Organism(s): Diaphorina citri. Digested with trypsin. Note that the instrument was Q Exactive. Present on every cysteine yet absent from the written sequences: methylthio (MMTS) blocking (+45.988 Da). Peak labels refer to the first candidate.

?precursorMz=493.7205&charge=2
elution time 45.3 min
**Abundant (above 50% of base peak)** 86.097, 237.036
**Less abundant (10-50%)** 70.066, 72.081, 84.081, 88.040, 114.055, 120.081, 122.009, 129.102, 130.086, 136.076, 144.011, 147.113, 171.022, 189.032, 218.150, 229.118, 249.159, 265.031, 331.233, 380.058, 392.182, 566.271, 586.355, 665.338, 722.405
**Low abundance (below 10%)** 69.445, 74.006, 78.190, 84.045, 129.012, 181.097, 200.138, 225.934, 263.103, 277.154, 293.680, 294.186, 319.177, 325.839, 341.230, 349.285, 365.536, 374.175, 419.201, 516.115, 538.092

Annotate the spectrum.
147.113 = y1, 218.150 = y2, 331.233 = y3, 722.405 = y6, 265.031 = b2, 380.058 = b3, 129.102 = y1-H2O, 130.086 = y1-NH3, 200.138 = y2-H2O, 88.040 = a1, 237.036 = a2, 229.118 = int DL, 249.159 = int LY-CO, 277.154 = int LY, 392.182 = int DLY, 84.081 = imm(K-NH3), 86.097 = imm(L/I), 136.076 = imm(Y)

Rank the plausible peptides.
1. DCDLYIAK (0.98)
Likely co-fragmented peptide: FRDFVLDPTIQK (3+, m/z 493.61): 419.201 = b3, 566.271 = b4, 586.355 = y5, 665.338 = b5